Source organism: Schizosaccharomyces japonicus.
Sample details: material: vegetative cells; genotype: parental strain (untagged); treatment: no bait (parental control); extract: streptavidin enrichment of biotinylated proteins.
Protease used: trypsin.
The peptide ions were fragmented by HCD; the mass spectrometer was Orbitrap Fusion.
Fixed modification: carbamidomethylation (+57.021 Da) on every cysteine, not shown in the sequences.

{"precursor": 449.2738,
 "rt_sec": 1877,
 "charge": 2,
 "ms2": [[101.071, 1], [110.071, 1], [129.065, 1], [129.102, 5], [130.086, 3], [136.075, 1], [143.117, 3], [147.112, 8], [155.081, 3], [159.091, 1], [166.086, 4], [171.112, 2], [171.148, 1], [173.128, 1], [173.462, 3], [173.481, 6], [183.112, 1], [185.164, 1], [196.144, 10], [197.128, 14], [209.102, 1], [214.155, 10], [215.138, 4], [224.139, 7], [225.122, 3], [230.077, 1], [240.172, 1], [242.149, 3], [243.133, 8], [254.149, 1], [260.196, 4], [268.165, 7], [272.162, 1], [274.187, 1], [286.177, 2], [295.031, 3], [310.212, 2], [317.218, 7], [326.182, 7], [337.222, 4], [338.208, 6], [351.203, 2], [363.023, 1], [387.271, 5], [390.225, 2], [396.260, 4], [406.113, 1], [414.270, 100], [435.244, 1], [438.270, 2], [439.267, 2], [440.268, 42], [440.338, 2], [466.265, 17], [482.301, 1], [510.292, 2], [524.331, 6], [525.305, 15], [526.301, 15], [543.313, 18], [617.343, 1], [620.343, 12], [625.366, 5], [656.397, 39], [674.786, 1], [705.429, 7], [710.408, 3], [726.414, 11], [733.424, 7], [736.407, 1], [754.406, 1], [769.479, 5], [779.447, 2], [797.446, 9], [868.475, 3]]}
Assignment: QLLEPGLK
Est. probability: 99%
Competing matches: n/a
Modifications: none; Calculated mass: 896.5331 Da; Precursor mass error: -0.1 ppm; Cleavages seen: 7 of 7; Protein's organism: Schizosaccharomyces japonicus; Observed mass: 896.533 Da; Residues the ladder does not order: none
Identified fragments: 101.071 [a1+], 129.102 [y1-H2O+], 130.086 [y1-NH3+], 143.117 [int GL-CO], 147.112 [y1+], 155.081 [int PG], 171.112 [int GL], 214.155 [a2+], 215.138 [int LE-CO], 224.139 [b2-H2O+], 225.122 [b2-NH3+], 242.149 [b2+], 243.133 [int LE], 260.196 [y2+], 268.165 [int PGL], 272.162 [y5++], 317.218 [y3+], 337.222 [b3-H2O+], 338.208 [b3-NH3+], 396.260 [y4-H2O+], 414.270 [y4+], 440.268 [prec-H2O++], 466.265 [b4-H2O+], 525.305 [y5-H2O+], 543.313 [y5+], 620.343 [b6-H2O+], 656.397 [y6+], 733.424 [b7-H2O+], 769.479 [y7+]